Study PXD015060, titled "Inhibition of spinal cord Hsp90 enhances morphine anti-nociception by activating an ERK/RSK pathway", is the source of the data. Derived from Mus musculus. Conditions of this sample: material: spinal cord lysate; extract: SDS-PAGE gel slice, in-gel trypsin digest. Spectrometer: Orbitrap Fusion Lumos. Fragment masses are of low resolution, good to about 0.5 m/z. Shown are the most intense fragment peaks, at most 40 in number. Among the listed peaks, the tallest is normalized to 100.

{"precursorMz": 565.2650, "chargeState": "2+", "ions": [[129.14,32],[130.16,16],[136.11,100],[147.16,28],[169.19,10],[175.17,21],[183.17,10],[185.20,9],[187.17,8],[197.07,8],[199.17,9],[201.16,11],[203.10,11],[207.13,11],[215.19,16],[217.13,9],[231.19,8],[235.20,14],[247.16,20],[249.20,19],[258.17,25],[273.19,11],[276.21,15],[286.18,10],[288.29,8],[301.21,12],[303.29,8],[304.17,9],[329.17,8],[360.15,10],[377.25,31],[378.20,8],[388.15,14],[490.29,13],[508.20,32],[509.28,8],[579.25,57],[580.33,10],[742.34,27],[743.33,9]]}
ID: (pyro)-QYLYAMTEK
Match confidence: high
Alternative assignments: n/a
PTMs: cyclisation to pyroglutamate on the N-terminus
Molecular formula: C52H76N10O16S
Monoisotopic mass: 1128.5161 Da
Error: -0.6 ppm
Matched intensity: 61%
Bonds covered: 6 of 8
Taxon: Mus musculus
Measured neutral mass: 1128.515 Da
Ions assigned:
- 136.11: imm. Y
- 579.25: y5
- 129.14: y1-H2O
- 508.20: y4
- 377.25: y3
- 147.16: y1
- 742.34: y6
- 258.17: y2-H2O or b2-NH3
- 247.16: a2
- 276.21: y2
- 388.15: b3
- 360.15: a3 or y3-NH3
- 580.33: y5 iso1
- 743.33: y6 iso1
- 378.20: y3 iso1
- 509.28: y4 iso1